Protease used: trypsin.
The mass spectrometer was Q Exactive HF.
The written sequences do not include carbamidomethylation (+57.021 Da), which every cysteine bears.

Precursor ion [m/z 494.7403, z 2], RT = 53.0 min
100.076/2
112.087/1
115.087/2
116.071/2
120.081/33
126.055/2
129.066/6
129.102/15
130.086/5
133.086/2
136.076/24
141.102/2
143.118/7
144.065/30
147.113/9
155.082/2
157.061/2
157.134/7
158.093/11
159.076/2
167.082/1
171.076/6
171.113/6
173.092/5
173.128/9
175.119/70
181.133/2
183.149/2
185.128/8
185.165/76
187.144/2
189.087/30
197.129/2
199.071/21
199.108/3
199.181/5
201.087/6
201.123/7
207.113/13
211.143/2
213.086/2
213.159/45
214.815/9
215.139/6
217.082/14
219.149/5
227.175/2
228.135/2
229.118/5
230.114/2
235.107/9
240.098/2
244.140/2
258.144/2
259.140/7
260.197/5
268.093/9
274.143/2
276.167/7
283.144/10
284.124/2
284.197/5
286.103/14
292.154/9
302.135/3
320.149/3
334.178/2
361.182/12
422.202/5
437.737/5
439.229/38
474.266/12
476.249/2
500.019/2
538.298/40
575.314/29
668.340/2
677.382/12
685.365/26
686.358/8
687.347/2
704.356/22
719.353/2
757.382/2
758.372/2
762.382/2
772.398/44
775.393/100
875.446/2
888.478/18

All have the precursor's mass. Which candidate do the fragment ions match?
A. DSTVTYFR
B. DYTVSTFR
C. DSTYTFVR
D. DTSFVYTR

Choice D, DTSFVYTR.

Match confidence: high, 99%
Peak assignments: y1 175.12, y2 276.17, y3 439.23, y4 538.30, y5 685.37, y6 772.40, b2 217.08, y1-NH3 158.09, y2-NH3 259.14, y3-NH3 422.20, y5-NH3 668.34, y5-H2O²⁺ 334.18, b2-H2O 199.07, b3-H2O 286.10, a2 189.09, R-NH3 immonium 112.09, F immonium 120.08, Y immonium 136.08